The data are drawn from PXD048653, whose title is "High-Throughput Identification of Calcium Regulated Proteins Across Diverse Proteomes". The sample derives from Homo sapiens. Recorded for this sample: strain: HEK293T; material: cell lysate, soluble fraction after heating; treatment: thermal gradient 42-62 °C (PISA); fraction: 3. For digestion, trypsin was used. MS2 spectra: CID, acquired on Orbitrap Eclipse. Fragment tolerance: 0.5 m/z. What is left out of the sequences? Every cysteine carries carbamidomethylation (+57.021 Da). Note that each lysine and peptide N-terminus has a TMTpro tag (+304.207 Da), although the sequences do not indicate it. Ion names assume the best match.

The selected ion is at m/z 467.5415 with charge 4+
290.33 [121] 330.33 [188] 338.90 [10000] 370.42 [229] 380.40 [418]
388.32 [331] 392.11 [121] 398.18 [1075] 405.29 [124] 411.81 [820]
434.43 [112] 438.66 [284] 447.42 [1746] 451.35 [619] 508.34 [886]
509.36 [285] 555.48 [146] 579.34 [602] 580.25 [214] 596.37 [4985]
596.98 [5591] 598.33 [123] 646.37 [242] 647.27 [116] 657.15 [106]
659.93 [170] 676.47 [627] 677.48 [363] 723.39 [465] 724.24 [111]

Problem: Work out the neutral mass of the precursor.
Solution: The value is 1866.137 Da, the product of (m/z − 1.00728) and 4.

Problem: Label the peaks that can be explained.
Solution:
mz,ion
451.35,y1 +K
579.34,y2 +Q
676.47,y3 +P
338.90,y3 2+
370.42,y4 3+ +K
646.37,b3 +EPD
380.40,b4 2+ +I
596.37,b5 2+ +K
580.25,y2 isotope
647.27,b3 isotope
677.48,y3 isotope

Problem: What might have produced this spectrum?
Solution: EPDIKPQK - firm

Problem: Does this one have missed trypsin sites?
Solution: Zero missed sites.